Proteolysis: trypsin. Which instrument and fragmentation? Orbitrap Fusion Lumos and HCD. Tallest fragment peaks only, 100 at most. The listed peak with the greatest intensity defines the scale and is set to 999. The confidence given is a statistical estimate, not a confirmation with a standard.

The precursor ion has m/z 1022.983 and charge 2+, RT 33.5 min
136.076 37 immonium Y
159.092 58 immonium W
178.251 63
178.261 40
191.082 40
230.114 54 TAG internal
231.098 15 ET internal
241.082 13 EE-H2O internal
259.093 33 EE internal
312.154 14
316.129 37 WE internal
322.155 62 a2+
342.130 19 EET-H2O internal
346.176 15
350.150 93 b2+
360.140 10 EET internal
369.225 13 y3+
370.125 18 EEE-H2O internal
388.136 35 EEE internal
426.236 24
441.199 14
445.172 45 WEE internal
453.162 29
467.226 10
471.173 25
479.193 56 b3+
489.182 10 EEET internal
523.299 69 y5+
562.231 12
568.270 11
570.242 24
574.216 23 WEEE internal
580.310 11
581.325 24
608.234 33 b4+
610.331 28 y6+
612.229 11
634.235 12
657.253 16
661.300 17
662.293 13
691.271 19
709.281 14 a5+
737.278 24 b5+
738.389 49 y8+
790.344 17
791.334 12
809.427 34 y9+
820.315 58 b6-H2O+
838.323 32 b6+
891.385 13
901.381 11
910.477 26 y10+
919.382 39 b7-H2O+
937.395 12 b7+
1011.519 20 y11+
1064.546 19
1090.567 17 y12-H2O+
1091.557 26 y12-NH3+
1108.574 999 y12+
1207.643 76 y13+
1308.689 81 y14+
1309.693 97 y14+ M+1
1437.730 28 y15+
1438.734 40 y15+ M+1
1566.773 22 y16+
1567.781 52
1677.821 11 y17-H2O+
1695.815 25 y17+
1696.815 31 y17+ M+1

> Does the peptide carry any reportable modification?
None.

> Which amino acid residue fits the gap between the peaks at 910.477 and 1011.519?
Observed 101.042, residue mass 101.048, matched to threonine (T).

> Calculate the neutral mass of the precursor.
2043.951 Da = 2 × (m/z − 1.00728).

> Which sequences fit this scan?
YWEEETVPTTAGASPGPPR
Reliability: very high